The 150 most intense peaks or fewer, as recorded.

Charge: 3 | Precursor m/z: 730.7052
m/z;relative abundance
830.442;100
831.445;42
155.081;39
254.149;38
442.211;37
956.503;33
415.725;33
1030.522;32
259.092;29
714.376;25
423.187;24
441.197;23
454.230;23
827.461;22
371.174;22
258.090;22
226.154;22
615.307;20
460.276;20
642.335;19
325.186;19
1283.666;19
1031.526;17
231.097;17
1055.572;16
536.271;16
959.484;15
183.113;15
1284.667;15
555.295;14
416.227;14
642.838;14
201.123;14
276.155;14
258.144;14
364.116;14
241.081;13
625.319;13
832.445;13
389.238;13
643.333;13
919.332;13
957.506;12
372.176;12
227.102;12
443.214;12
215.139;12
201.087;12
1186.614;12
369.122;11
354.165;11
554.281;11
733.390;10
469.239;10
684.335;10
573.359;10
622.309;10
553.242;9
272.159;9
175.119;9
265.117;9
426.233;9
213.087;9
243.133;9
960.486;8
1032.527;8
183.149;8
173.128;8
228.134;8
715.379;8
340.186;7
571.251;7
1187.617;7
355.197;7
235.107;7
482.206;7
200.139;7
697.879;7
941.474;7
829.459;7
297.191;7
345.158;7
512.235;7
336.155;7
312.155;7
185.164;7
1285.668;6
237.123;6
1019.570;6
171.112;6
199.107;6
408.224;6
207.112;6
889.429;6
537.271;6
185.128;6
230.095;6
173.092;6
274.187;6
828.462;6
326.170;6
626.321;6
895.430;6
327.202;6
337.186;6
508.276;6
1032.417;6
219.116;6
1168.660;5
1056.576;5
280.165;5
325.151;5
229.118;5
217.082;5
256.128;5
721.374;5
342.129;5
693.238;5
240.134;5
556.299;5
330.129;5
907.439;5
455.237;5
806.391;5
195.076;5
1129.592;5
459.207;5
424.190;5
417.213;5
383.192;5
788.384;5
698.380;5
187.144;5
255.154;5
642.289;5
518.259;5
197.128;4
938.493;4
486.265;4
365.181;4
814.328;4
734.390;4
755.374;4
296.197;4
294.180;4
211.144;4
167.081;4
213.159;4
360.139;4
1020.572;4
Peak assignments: {"276.155": "y2", "389.238": "y3", "460.276": "y4", "573.359": "y5", "733.390": "y6", "830.442": "y7", "415.725": "y7^2", "959.484": "y8", "1030.522": "y9", "1129.592": "y10", "1186.614": "y11", "1283.666": "y12", "642.335": "y12^2", "259.092": "b2", "459.207": "b4", "806.391": "b7", "907.439": "b8", "258.144": "y2-18", "941.474": "y8-18", "241.081": "b2-18", "354.165": "b3-18", "441.197": "b4-18", "554.281": "b5-18", "625.319": "b6-18", "788.384": "b7-18", "889.429": "b8-18", "231.097": "a2", "228.134": "int. GVA", "254.149": "int. PGV", "256.128": "int. TPG", "272.159": "int. SLA", "325.186": "int. PGVA", "336.155": "int. AYT", "345.158": "int. C(+57.02)LA", "355.197": "int. TPGV", "371.174": "int. PC(+57.02)L", "442.211": "int. PC(+57.02)LA", "454.230": "int. PGVAE", "555.295": "int. PC(+57.02)LAI", "684.335": "int. PC(+57.02)LAIQ(+0.98)", "255.154": "int. PGV 13C", "372.176": "int. PC(+57.02)L 13C", "416.227": "y7^2 13C", "443.214": "int. PC(+57.02)LA 13C", "455.237": "int. PGVAE 13C", "556.299": "int. PC(+57.02)LAI 13C", "626.321": "b6-18 13C", "642.838": "y12^2 13C", "643.333": "y12^2 13C2", "734.390": "y6 13C", "831.445": "y7 13C", "832.445": "y7 13C2", "960.486": "y8 13C", "1031.526": "y9 13C", "1032.527": "y9 13C2", "1187.617": "y11 13C", "1284.667": "y12 13C", "1285.668": "y12 13C2"}
Call: EELSLAYTPGVAEPC(+57.02)LAIQ(+0.98)K (prob. 99%)
Formula: C97H156N22O33S; Bonds covered: 14 of 19; Source protein: Malic protein NAD-binding protein (Cthe_0344, A3DCA3); Protein's organism: Acetivibrio thermocellus; Precursor neutral mass: 2189.094 Da; Order taken from the database: L3-S4, L5-Y7, Q19-K20

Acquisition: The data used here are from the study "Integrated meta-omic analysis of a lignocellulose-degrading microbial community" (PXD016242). The proteins were cleaved with trypsin. Recorded with HCD fragmentation (instrument: Q Exactive).